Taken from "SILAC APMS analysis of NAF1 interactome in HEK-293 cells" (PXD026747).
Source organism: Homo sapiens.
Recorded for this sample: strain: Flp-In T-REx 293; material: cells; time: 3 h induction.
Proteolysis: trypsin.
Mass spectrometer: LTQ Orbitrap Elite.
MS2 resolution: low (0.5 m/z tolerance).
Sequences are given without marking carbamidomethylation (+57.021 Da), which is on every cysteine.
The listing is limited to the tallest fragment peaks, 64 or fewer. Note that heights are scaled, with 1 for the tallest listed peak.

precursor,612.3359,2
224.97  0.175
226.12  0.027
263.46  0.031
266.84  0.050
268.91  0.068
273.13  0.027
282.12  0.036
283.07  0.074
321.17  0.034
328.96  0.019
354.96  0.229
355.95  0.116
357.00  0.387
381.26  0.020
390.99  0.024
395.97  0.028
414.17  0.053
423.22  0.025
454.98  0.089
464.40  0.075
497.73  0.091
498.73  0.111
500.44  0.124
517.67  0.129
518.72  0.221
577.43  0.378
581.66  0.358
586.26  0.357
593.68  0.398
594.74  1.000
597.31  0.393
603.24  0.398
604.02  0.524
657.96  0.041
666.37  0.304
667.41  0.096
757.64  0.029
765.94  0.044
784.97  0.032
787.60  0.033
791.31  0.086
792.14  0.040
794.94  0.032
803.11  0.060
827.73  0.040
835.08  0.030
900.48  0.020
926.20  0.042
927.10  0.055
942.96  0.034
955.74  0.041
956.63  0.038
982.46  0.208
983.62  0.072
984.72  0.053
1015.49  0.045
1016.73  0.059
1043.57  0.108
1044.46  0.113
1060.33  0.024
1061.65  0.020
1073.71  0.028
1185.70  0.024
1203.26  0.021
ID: SHGNR(+6.02)PSTTVR(+6.02)
Probability: 0.99
Modified residues: a heavy SILAC label on R5 and a heavy SILAC label on R11; Molecular formula: C36[13C]12H82N20O17; Calculated mass: 1222.6569 Da; Bonds covered: 6 of 10; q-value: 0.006; Source protein: Katanin p60 ATPase-containing subunit A1 (KATNA1, O75449); Taxon: Homo sapiens; Measured neutral mass: 1222.657 Da
Annotated peaks: [(224.97, "b2+"), (282.12, "b3+"), (381.26, "y3+"), (395.97, "b4+"), (500.44, "y9++"), (603.24, "precursor-H2O++"), (666.37, "y6+"), (667.41, "y6+ M+1"), (982.46, "y9-NH3+"), (983.62, "y9-NH3+ M+1"), (1015.49, "a10+"), (1043.57, "b10+")]